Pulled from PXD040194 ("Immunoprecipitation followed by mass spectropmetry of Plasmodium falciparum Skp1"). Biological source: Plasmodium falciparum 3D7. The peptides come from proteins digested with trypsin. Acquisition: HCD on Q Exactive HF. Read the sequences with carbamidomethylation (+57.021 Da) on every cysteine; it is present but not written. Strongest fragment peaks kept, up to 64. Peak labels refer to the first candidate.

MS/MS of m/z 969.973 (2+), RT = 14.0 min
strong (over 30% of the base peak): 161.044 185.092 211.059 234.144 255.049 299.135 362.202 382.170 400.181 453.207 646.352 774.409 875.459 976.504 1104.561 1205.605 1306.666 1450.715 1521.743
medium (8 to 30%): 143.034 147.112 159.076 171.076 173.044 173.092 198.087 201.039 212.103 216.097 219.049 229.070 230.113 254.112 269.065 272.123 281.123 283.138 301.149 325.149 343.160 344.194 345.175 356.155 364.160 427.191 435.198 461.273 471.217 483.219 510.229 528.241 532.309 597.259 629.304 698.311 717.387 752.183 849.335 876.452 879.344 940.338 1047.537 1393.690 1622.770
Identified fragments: 147.112: y1+, 234.144: y2+, 362.202: y3+, 461.273: y4+, 532.309: y5+, 646.352: y6+, 717.387: y7+, 774.409: y8+, 875.459: y9+, 976.504: y10+, 1047.537: y11+, 1104.561: y12+, 1205.605: y13+, 1306.666: y14+, 1393.690: y15+, 1450.715: y16+, 1521.743: y17+, 216.097: b3+, 344.194: y3-H2O+, 345.175: y3-NH3+, 198.087: b3-H2O+, 299.135: b4-H2O+, 400.181: b5-H2O+, 471.217: b6-H2O+, 528.241: b7-H2O+, 159.076: internal AS, 173.092: internal TA, 212.103: internal TAG-H2O, 230.113: internal TAG
Top hit: GASTTAGSTTGATTGANAVQSK (99%)
Mods: none
Theoretical neutral mass: 1937.9290 Da
Bonds covered: 18 of 21
Source protein: Knob-associated histidine-rich protein (PF3D7_0202000, Q9TY99)
Measured neutral mass: 1937.931 Da
Stretches of unproven order: G1-S3